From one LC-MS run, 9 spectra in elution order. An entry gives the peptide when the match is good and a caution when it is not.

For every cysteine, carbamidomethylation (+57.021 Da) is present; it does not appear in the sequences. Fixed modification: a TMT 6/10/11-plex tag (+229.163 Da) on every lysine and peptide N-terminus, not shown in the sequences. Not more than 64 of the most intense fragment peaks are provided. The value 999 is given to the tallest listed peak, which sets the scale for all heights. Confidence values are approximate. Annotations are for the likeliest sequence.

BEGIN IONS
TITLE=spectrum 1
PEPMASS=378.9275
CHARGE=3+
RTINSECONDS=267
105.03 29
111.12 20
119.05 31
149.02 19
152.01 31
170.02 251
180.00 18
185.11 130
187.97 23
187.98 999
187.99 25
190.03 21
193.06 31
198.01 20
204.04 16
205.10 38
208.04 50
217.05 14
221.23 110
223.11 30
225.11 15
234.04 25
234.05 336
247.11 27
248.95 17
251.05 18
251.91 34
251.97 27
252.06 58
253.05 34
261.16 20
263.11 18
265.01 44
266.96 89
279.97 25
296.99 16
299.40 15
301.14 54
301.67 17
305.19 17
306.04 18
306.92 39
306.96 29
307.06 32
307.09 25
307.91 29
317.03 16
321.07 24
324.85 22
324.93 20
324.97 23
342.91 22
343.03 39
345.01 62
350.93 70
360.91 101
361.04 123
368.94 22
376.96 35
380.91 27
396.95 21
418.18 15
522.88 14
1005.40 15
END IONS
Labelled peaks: none made
Peptide candidates: not identified

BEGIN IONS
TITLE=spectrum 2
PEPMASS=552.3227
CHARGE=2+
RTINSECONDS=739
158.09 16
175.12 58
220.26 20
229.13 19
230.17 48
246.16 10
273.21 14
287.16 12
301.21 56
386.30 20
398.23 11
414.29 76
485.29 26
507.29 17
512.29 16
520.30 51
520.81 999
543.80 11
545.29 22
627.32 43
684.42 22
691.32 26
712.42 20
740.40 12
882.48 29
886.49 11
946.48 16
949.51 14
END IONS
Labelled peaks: y1 175.12; y2 246.16; y1-NH3 158.09; y2-NH3 229.13; b5-H2O 712.42; p-NH3^2 543.80; tag ion 230.17
Peptide candidates: {"LTASQGAAR": "long shot, 35%", "ITASQGAAR": "long shot, 35%", "other": "long shot, 30%"}
Leucine and isoleucine cannot be told apart here.

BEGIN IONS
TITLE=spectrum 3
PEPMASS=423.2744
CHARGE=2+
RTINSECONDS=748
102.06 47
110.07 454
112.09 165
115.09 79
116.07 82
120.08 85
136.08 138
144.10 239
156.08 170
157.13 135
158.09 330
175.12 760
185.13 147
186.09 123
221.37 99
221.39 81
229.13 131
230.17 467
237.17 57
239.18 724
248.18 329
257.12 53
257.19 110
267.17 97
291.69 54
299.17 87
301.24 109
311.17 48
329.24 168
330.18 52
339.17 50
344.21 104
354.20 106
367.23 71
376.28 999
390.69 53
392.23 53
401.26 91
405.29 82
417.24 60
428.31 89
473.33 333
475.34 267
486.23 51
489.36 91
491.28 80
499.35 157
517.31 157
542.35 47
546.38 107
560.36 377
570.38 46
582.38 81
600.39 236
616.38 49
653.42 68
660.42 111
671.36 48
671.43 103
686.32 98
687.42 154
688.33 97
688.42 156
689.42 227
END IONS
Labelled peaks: none made
Peptide candidates: no peptide assigned

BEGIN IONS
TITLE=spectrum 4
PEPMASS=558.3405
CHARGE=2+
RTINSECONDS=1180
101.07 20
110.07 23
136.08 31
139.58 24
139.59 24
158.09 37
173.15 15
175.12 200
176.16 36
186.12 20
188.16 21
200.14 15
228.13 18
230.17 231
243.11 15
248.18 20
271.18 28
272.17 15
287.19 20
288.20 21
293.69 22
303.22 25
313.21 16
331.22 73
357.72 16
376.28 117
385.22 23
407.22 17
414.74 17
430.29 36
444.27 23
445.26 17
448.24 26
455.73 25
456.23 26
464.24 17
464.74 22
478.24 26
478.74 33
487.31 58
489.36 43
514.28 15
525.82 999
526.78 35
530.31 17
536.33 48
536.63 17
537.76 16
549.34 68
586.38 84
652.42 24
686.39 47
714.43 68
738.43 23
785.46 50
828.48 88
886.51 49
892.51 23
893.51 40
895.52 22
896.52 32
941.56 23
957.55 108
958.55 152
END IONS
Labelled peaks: y1 175.12; y2 288.20; y7^2 357.72; y8 785.46; b1 331.22; b5 714.43; b7 828.48; b8 941.56; y1-NH3 158.09; y2-NH3 271.18; y4-NH3 385.22; a1 303.22; p-H2O^2 549.34; internal LGG 228.13; imm Q 101.07; tag ion 230.17
Peptide candidates: {"TAQALGGIR": "toss-up, 50%", "TAQALGIGR": "long shot, 10%", "other": "toss-up, 40%"}
The order of two neighbouring residues is in doubt.

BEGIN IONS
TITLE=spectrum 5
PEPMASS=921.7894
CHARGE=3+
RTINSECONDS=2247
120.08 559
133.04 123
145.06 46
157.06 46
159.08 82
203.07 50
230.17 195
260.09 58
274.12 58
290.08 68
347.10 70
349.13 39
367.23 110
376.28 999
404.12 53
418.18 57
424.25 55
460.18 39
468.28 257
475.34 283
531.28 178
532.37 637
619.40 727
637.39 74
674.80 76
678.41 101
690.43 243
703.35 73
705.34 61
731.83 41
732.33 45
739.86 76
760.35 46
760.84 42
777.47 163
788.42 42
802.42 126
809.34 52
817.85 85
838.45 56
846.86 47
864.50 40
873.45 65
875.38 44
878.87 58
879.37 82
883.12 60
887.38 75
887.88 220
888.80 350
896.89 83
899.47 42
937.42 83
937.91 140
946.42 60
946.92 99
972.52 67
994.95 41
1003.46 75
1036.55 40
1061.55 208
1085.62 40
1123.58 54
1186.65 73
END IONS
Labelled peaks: none made
Peptide candidates: no confident match

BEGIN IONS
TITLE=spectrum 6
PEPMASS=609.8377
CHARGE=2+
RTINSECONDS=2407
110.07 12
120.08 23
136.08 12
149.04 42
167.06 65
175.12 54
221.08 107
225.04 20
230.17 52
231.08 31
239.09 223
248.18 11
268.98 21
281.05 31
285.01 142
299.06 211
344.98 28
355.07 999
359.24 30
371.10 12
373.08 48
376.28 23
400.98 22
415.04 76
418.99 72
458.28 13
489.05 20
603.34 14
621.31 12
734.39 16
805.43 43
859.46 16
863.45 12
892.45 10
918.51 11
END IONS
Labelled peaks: y1 175.12; b2 458.28; tag ion 230.17
Peptide candidates: {"LDLGTWER": "long shot, 35%", "other": "likely, 65%"}

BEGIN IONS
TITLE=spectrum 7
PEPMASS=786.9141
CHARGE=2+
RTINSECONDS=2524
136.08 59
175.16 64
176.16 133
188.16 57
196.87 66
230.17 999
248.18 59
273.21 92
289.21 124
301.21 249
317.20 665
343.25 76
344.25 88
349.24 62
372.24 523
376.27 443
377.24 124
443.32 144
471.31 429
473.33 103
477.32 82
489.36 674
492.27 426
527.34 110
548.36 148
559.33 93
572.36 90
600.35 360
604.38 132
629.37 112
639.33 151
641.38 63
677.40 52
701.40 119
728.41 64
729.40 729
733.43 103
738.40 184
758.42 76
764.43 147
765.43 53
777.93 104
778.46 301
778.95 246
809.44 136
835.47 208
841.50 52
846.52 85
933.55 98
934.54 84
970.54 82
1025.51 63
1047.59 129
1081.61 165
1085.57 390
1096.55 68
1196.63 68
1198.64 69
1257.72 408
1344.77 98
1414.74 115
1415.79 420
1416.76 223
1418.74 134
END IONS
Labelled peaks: none made
Peptide candidates: none found

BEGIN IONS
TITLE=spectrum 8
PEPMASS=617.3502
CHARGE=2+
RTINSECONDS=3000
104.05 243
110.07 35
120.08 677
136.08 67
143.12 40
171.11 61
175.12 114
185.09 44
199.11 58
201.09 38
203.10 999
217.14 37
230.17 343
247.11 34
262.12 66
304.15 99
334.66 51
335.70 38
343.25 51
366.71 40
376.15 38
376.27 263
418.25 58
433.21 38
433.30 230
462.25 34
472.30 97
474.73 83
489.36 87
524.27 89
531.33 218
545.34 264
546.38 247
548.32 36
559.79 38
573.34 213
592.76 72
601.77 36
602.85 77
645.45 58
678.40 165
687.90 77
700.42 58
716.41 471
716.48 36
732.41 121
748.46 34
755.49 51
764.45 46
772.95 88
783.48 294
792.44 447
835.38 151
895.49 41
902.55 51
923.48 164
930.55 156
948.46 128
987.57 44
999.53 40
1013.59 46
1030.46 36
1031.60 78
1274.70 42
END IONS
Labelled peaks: none made
Peptide candidates: no reliable match
Part of the spectrum fits: STLFNMIGGLDKPSDGK [z=4] - y1 376.27; b2 418.25; y2 433.30; b3 531.33; y3 548.32; b4 678.40; y5 732.41; b5 792.44; b6 923.48

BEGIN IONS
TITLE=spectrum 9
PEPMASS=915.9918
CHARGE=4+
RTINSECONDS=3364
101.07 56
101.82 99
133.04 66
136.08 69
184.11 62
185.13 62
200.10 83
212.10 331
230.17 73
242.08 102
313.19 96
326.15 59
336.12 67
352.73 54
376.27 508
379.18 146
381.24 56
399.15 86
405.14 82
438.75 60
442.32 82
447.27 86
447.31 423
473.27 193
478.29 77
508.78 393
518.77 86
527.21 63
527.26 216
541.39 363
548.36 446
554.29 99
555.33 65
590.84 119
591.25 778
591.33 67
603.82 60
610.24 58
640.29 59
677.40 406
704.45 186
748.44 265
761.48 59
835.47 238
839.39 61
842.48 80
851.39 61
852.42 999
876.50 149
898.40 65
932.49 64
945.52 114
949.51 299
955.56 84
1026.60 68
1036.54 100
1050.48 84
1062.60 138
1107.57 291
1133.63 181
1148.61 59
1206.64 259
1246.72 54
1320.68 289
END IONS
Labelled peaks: none made
Peptide candidates: no confident match

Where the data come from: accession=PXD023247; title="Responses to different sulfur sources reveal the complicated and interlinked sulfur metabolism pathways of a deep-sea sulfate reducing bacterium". Sample species: Oceanidesulfovibrio marinus. Recorded for this sample: run type: fraction series; strain: CS1; material: cells. The enzyme used for digestion was trypsin. The spectra come from Q Exactive Plus, and fragmentation was by HCD.